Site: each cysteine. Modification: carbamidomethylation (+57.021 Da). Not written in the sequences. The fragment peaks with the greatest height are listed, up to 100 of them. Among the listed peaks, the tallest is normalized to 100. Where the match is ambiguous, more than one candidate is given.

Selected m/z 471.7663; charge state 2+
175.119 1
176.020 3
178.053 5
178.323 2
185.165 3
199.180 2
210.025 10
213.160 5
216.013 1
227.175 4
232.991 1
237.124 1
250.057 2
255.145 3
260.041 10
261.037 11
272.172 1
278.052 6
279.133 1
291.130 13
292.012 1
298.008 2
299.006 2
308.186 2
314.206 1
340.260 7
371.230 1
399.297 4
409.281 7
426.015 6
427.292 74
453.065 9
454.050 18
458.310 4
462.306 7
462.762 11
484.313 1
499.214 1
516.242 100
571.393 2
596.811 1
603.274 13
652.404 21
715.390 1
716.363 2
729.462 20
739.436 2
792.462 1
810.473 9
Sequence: LILSPGASAN, probability 0.99
Error: -0.2 ppm
Measured neutral mass: 941.518 Da
Cleavage: one end was not made by the enzyme
Peak assignments:
291.130 y3 +SAN
516.242 y6 +PGA
603.274 y7 +S
716.363 y8 +L
227.175 b2 +LI
340.260 b3 +L
427.292 b4 +S
652.404 b7 +PGA
739.436 b8 +S
810.473 b9 +A
499.214 y6-NH3
409.281 b4-H2O
792.462 b9-H2O
199.180 a2
399.297 a4
462.762 p-H2O++
314.206 int ILS

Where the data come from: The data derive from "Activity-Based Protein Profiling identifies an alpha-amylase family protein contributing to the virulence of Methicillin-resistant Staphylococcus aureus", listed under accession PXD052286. Source organism: Staphylococcus aureus. Live cells labelled with biotinylated probes (2 µM) or DMSO, lysed in RIPA, streptavidin enrichment, on-bead trypsin digestion, C18 cleanup; nanoLC C18 60 min gradient, Orbitrap Exploris 480 DDA Top20; Proteome Discoverer 2.5. The sample: strain: USA300 JE2; material: cells; medium: tryptic soy agar with 100 mM MgCl2; time: 24 h growth; extract: streptavidin enrichment of probe-labelled proteins. Proteolysis: trypsin. Dissociation method: CID.